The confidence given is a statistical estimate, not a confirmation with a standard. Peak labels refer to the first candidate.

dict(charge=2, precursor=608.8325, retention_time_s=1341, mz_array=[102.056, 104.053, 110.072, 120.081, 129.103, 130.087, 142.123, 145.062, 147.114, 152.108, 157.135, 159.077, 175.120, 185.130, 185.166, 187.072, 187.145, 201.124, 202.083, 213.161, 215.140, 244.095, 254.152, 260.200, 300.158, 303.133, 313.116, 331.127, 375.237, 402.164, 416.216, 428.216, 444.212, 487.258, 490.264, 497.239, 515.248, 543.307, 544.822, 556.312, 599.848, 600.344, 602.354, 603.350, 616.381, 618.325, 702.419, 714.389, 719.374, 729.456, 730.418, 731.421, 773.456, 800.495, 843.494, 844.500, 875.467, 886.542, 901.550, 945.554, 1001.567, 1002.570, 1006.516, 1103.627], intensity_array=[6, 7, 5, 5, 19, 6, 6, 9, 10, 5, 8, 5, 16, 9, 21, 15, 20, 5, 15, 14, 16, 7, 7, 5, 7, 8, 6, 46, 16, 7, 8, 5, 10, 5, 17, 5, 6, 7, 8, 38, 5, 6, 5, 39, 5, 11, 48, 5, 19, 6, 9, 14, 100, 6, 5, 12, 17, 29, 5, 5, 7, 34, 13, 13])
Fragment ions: y1 175.120, y3 375.237, y4 490.264, y5 603.350, y6 702.419, y7 773.456, y8 886.542, b2 145.062, b3 202.083, b4 331.127, b5 444.212, b6 515.248, y11-18^2+ 556.312, b4-18 313.116, b6-18 497.239, a4 303.133, a5 416.216, internal-IA-28 157.135, internal-GE-28 159.077, internal-IA 185.130, internal-VI-28 185.166, internal-GE 187.072, internal-TV 201.124, internal-VI 213.161, internal-GGE 244.095, internal-GEI 300.158, Imm-E 102.056
Proposed peptide: SGGEIAVIDTVR
How sure: 0.99
PTMs: none; Formula: C51H89N15O19; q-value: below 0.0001; Protein match: Methylase involved in ubiquinone/menaquinone biosynthesis (DEACI_1738, A0A8S0XZV2); Taxon: Acididesulfobacillus acetoxydans; Order not fixed by the main ion series: S1-G2, T10-V11

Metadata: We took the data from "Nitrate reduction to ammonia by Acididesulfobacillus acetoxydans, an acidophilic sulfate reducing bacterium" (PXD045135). Organism(s): Acididesulfobacillus acetoxydans. The sample was digested using trypsin. Acquisition details: instrument Orbitrap Exploris 480, fragmentation HCD.